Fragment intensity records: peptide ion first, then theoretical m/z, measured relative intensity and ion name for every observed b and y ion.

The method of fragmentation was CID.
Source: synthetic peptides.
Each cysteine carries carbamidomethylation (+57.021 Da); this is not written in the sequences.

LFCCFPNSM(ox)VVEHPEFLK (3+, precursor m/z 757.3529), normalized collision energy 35
```text
261.160 / 4.5 (b2)
407.265 / 1.5 (y3)
421.190 / 10.5 (b3)
499.769 / 1.5 (y8++)
549.303 / 1.5 (y9++)
581.221 / 3.0 (b4)
622.821 / 3.0 (y10++)
633.361 / 7.5 (y5)
666.337 / 4.5 (y11++)
723.358 / 6.0 (y12++)
728.289 / 10.5 (b5)
770.420 / 4.5 (y6)
771.885 / 70.2 (y13++)
845.419 / 44.8 (y14++)
899.462 / 6.0 (y7)
925.434 / 64.2 (y15++)
932.397 / 1.5 (b15++)
998.531 / 7.5 (y8)
1005.931 / 100.0 (b16++)
1078.984 / 4.5 (y17++)
```

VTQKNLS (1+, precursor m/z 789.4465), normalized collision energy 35
```text
329.182 / 5.0 (b3)
457.277 / 13.0 (b4)
461.272 / 10.0 (y4)
571.320 / 26.0 (b5)
589.330 / 9.0 (y5)
684.404 / 100.0 (b6)
690.378 / 2.0 (y6)
```

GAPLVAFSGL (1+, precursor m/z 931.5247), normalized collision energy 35
```text
339.203 / 2.0 (b4)
423.224 / 1.0 (y4)
438.271 / 16.0 (b5)
494.261 / 6.0 (y5)
509.308 / 31.0 (b6)
593.329 / 11.0 (y6)
656.377 / 77.0 (b7)
743.409 / 100.0 (b8)
800.430 / 55.0 (b9)
803.466 / 87.0 (y8)
874.503 / 4.0 (y9)
```

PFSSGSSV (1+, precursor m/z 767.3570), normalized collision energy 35
```text
245.128 / 12.7 (b2)
292.150 / 4.2 (y3)
332.160 / 50.7 (b3)
349.172 / 5.6 (y4)
419.193 / 35.2 (b4)
436.204 / 38.0 (y5)
476.214 / 32.4 (b5)
523.236 / 100.0 (y6)
563.246 / 85.9 (b6)
650.278 / 66.2 (b7)
670.304 / 22.5 (y7)
```

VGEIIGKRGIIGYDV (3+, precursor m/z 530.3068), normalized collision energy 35
```text
233.113 / 5.5 (y2)
286.140 / 2.2 (b3)
399.224 / 2.2 (b4)
453.198 / 1.1 (y4)
510.795 / 2.2 (y9++)
512.308 / 5.5 (b5)
539.306 / 3.3 (y10++)
569.329 / 5.5 (b6)
595.848 / 7.7 (y11++)
597.372 / 2.2 (b12++)
652.390 / 8.8 (y12++)
679.366 / 24.2 (y6)
716.912 / 20.9 (y13++)
736.388 / 100.0 (y7)
745.422 / 17.6 (y14++)
```

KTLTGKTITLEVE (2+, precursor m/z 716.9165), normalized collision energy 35
```text
230.150 / 1.0 (b2)
247.129 / 5.0 (y2)
343.234 / 3.0 (b3)
376.171 / 2.0 (y3)
444.282 / 5.0 (b4)
472.792 / 1.0 (b9++)
489.255 / 3.0 (y4)
501.303 / 4.0 (b5)
529.334 / 5.0 (b10++)
590.303 / 4.0 (y5)
593.856 / 34.0 (b11++)
602.345 / 6.0 (y11++)
629.398 / 32.0 (b6)
643.390 / 100.0 (b12++)
652.869 / 5.0 (y12++)
703.387 / 2.0 (y6)
730.446 / 1.0 (b7)
804.435 / 2.0 (y7)
843.530 / 16.0 (b8)
932.530 / 1.0 (y8)
944.578 / 9.0 (b9)
989.551 / 8.0 (y9)
1057.662 / 20.0 (b10)
1090.599 / 7.0 (y10)
1186.704 / 16.0 (b11)
1203.683 / 5.0 (y11)
1285.773 / 1.0 (b12)
1304.731 / 11.0 (y12)
```

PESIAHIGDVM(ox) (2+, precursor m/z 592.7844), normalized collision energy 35
```text
227.103 / 8.0 (b2)
265.122 / 10.0 (y2)
314.135 / 56.0 (b3)
379.679 / 2.0 (y7++)
380.149 / 2.0 (y3)
427.219 / 100.0 (b4)
436.221 / 2.0 (y8++)
437.170 / 13.0 (y4)
460.727 / 11.0 (b9++)
498.256 / 4.0 (b5)
510.261 / 12.0 (b10++)
544.258 / 2.0 (y10++)
550.254 / 14.0 (y5)
635.315 / 14.0 (b6)
687.313 / 10.0 (y6)
748.399 / 24.0 (b7)
758.350 / 16.0 (y7)
805.420 / 6.0 (b8)
871.434 / 5.0 (y8)
920.447 / 14.0 (b9)
958.466 / 26.0 (y9)
1019.516 / 26.0 (b10)
1087.509 / 4.0 (y10)
```

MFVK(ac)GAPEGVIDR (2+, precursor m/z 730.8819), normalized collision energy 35
```text
279.116 / 8.0 (b2)
290.146 / 4.0 (y2)
344.685 / 2.0 (y6++)
378.185 / 8.0 (b3)
403.230 / 15.0 (y3)
428.730 / 1.0 (y8++)
457.241 / 3.0 (y9++)
502.298 / 3.0 (y4)
529.771 / 2.0 (b10++)
542.293 / 15.0 (y10++)
548.290 / 25.0 (b4)
559.320 / 8.0 (y5)
591.828 / 46.0 (y11++)
605.312 / 7.0 (b5)
665.362 / 4.0 (y12++)
676.349 / 57.0 (b6)
688.362 / 3.0 (y6)
773.401 / 1.0 (b7)
785.415 / 100.0 (y7)
856.452 / 18.0 (y8)
902.444 / 4.0 (b8)
913.474 / 92.0 (y9)
959.466 / 1.0 (b9)
1058.534 / 17.0 (b10)
1083.579 / 26.0 (y10)
1171.618 / 7.0 (b11)
1182.648 / 7.0 (y11)
1286.645 / 4.0 (b12)
```

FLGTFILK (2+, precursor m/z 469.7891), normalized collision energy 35
```text
260.197 / 1.0 (y2)
261.160 / 27.0 (b2)
318.181 / 1.0 (b3)
419.229 / 1.0 (b4)
520.349 / 2.0 (y4)
621.397 / 2.0 (y5)
678.419 / 100.0 (y6)
679.381 / 36.0 (b6)
791.503 / 4.0 (y7)
792.465 / 3.0 (b7)
```

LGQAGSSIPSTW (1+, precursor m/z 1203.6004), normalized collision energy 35
```text
427.230 / 2.9 (b5)
490.230 / 33.3 (y4)
514.262 / 4.3 (b6)
601.294 / 7.2 (b7)
603.314 / 17.4 (y5)
690.346 / 2.9 (y6)
714.378 / 100.0 (b8)
777.378 / 4.3 (y7)
811.431 / 2.9 (b9)
834.399 / 8.7 (y8)
898.463 / 8.7 (b10)
905.436 / 8.7 (y9)
999.511 / 34.8 (b11)
1033.495 / 7.2 (y10)
1090.516 / 1.4 (y11)
```

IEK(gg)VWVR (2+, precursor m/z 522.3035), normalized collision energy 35
```text
175.119 / 25.0 (y1)
243.134 / 29.0 (b2)
274.187 / 25.0 (y2)
280.171 / 4.0 (y4++)
385.713 / 3.0 (b5++)
401.240 / 63.0 (y5++)
435.248 / 3.0 (b6++)
460.267 / 73.0 (y3)
465.761 / 56.0 (y6++)
485.272 / 57.0 (b3)
559.335 / 70.0 (y4)
584.340 / 34.0 (b4)
770.420 / 16.0 (b5)
801.473 / 100.0 (y5)
869.488 / 36.0 (b6)
930.516 / 6.0 (y6)
```

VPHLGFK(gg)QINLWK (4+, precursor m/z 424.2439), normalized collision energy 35
```text
333.192 / 4.0 (y2)
334.187 / 3.0 (b3)
337.205 / 1.0 (y5++)
341.191 / 2.0 (b8+++)
378.885 / 4.0 (b9+++)
397.561 / 3.0 (y8+++)
401.235 / 1.0 (y6++)
446.276 / 7.0 (y3)
447.271 / 3.0 (b4)
454.263 / 2.0 (y10+++)
499.949 / 2.0 (y11+++)
504.293 / 2.0 (b5)
511.283 / 3.0 (b8++)
522.303 / 4.0 (y7++)
532.300 / 100.0 (y12+++)
560.319 / 10.0 (y4)
567.825 / 2.0 (b9++)
595.838 / 2.0 (y8++)
624.348 / 1.0 (y9++)
624.846 / 3.0 (b10++)
673.403 / 3.0 (y5)
680.890 / 3.0 (y10++)
801.462 / 1.0 (y6)
```

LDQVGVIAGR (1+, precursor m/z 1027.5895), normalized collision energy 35
```text
572.352 / 1.0 (y6)
612.335 / 2.0 (b6)
671.420 / 1.0 (y7)
725.419 / 2.0 (b7)
799.478 / 100.0 (y8)
```

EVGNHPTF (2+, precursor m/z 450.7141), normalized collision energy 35
```text
166.086 / 62.5 (y1)
229.118 / 100.0 (b2)
364.187 / 25.0 (y3)
672.310 / 75.0 (y6)
```